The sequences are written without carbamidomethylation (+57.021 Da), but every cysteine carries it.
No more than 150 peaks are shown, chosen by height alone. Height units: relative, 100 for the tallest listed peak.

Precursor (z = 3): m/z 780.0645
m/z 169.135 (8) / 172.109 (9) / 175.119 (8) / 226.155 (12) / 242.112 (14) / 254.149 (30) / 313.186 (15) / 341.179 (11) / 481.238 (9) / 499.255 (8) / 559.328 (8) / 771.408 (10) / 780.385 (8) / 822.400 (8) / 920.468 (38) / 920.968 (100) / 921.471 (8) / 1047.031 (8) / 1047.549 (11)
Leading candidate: SASPGVPVGVTTGAWAEPDVERR
Confidence in the match: probable, 90%
Also possible: none in contention
Modified residues: none; Formula: C101H160N30O34; Calculated monoisotopic mass: 2337.1713 Da; Matched intensity: 47%; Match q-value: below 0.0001; Neutral mass: 2337.172 Da
Peak assignments: 175.119 (y1); 559.328 (y4); 771.408 (y6); 822.400 (y15^2); 920.468 (y17^2); 1047.031 (y20^2); 499.255 (b6); 481.238 (b6-H2O); 242.112 (internal SPG); 254.149 (internal PGV); 341.179 (internal SPGV)

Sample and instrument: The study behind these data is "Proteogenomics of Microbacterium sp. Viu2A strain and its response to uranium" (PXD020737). The analysed material came from Microbacterium sp. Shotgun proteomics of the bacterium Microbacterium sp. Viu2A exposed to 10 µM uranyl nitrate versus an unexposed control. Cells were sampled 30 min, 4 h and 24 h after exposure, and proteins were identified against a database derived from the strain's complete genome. Recorded for this sample: strain: Viu2A. Digestion enzyme: trypsin. The peptides were measured on Q Exactive HF.